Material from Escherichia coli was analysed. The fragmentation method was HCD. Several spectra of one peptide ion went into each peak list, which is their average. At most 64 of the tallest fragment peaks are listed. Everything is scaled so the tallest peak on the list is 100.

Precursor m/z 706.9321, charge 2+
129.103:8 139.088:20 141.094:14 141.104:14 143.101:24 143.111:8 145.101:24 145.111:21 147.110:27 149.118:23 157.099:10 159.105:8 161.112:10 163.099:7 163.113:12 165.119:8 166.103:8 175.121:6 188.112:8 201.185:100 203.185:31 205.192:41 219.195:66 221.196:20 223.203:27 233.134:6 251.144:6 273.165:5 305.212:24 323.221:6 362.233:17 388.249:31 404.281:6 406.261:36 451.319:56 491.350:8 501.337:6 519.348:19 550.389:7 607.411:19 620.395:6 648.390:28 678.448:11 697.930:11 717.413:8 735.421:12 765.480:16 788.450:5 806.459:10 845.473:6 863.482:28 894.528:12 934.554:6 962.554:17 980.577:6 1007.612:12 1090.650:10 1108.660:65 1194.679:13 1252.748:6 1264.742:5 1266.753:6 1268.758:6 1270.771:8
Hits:
1. [+304.2054]-TLESAGVK[+304.2054] [almost certain, 99%]
Modified residues: an iTRAQ 8-plex tag on the N-terminus and an iTRAQ 8-plex tag on K8
Formula: C48[13C]14H109N15[15N]2O19
Calculated monoisotopic mass: 1411.8496 Da
Intensity explained: 33%
Protein's organism: Escherichia coli
Order taken from the database: none
Fragment assignments: 305.212 = cleaved tag; 406.261 = b1; 451.319 = y1; 491.350 = a2; 501.337 = b2-H2O; 519.348 = b2; 550.389 = y2; 607.411 = y3; 620.395 = a3; 648.390 = b3; 678.448 = y4; 697.930 = parent-H2O^2; 717.413 = b4-H2O; 735.421 = b4; 765.480 = y5; 788.450 = b5-H2O; 806.459 = b5; 845.473 = b6-H2O; 863.482 = b6; 894.528 = y6; 934.554 = a7; 962.554 = b7; 1007.612 = y7